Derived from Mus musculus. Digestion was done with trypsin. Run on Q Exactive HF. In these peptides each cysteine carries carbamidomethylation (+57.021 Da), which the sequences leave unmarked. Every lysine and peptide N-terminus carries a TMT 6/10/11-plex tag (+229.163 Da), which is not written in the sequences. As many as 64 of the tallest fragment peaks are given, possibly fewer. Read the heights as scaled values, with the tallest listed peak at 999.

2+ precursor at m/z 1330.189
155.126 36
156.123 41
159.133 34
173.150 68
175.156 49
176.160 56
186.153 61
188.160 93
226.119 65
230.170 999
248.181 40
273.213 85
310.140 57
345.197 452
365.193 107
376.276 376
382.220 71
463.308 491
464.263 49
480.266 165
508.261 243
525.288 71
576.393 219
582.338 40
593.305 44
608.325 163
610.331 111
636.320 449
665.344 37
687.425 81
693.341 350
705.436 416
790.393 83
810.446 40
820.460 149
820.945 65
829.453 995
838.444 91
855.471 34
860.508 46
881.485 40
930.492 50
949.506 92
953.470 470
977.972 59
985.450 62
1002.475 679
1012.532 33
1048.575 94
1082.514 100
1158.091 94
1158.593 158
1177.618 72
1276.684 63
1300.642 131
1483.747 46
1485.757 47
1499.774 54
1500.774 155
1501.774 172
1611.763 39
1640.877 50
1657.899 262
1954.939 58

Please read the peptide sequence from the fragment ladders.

The precursor m/z of 1330.189 at charge 2+ translates to a neutral mass of 2658.363 Da.

y series, C-terminal end first, starting from the mass of water plus a proton (19.018):
y1 376.276: +357.258 = K(+229.16)
y2 463.308: +87.032 = S
y3 576.393: +113.085 = L/I
y4 705.436: +129.043 = E
y5 820.460: +115.024 = D
y6 949.506: +129.046 = E
y7 1048.575: +99.069 = V
y8 1177.618: +129.043 = E
y9 1276.684: +99.066 = V
y ion 1657.899: +381.215 = an unresolved gap
Spacing between the final y ion and MH+: 1001.47 = an unresolved gap

We read the b series from the N-terminus, starting from a proton (1.007):
b1 345.197: +344.190 = D with the terminal +229.16
b2 508.261: +163.064 = Y
b3 636.320: +128.059 = Q
b4 693.341: +57.021 = G
b5 790.393: +97.052 = P
b7 1002.475: +212.082 = possibly D + P
b ion 1954.939: +952.464 = an unresolved gap

These singly charged ions give only part of the sequence: DYQGP[212.082][381.215]VEVEDELSK. L is written for L/I.

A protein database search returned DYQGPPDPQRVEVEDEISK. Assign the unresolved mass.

The gap of 212.082 is PD, calculated 212.080.
The gap of 381.215 is PQR, calculated 381.212.
Peptide mass: 2658.354 Da (calculated).

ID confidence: 99%
What each peak is:
* 230.17 = cleaved tag
* 829.45 = y12 2+
* 1002.48 = b7
* 463.31 = y2
* 345.20 = b1
* 636.32 = b3
* 705.44 = y4
* 376.28 = y1
* 693.34 = b4
* 1657.90 = y12
* 508.26 = b2
* 576.39 = y3
* 480.27 = a2
* 608.33 = a3
* 1158.59 = y18 2+ M+1
* 820.46 = y5
* 610.33 = PQRVE internal
* 1158.09 = y18 2+
* 1048.58 = y7
* 949.51 = y6
* 790.39 = b5
* 687.43 = y4-H2O
* 1177.62 = y8
* 382.22 = PQR internal
* 820.95 = y12-NH3 2+
* 226.12 = PQ internal
* 1276.68 = y9
* 985.45 = b7-NH3
* 977.97 = b15 2+
* 1954.94 = b15
* 310.14 = PPD internal
* 1640.88 = y12-NH3
* 665.34 = a4
* 1012.53 = y16 2+